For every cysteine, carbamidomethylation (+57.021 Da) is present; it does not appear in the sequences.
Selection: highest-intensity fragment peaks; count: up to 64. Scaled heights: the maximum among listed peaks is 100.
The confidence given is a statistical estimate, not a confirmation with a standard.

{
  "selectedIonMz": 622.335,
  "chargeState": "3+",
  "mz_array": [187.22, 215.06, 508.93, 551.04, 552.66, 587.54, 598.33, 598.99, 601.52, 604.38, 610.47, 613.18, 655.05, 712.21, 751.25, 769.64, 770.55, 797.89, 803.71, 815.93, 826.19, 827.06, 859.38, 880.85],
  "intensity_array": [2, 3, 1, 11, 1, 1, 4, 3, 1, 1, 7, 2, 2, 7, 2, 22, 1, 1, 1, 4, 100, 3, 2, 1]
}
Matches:
  DVLDNIFDQLVLSTHK[+8.0142] (prob. 90%)
Formula: C77[13C]6H133N19[15N]2O27
Calculated mass: 1863.9822 Da
Explained intensity: 81%
Bonds covered: 4 of 15
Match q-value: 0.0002
Protein's organism: Staphylococcus aureus
Measured neutral mass: 1863.983 Da
Order taken from the database: D1-V2, N5-I6, F7-K16
Peaks accounted for:
ion	m/z
y10++	598.33
y12++	712.21
y13++	769.64
y14++	826.19
y14+++	551.04
b2	215.06
a2	187.22

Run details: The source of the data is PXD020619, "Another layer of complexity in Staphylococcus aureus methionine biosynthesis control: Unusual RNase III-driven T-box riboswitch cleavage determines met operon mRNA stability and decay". Sample origin: Staphylococcus aureus subsp. aureus str. Newman. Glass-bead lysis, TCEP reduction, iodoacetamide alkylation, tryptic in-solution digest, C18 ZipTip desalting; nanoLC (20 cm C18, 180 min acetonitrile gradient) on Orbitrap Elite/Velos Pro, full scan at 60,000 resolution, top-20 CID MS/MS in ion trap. Recorded for this sample: strain: Newman; material: cells; medium: chemically defined medium without methionine; treatment: methionine addition after methionine deprivation; dose: 10 mM methionine. Digestion was done with trypsin. The fragment scans are low resolution (about ±0.5 m/z).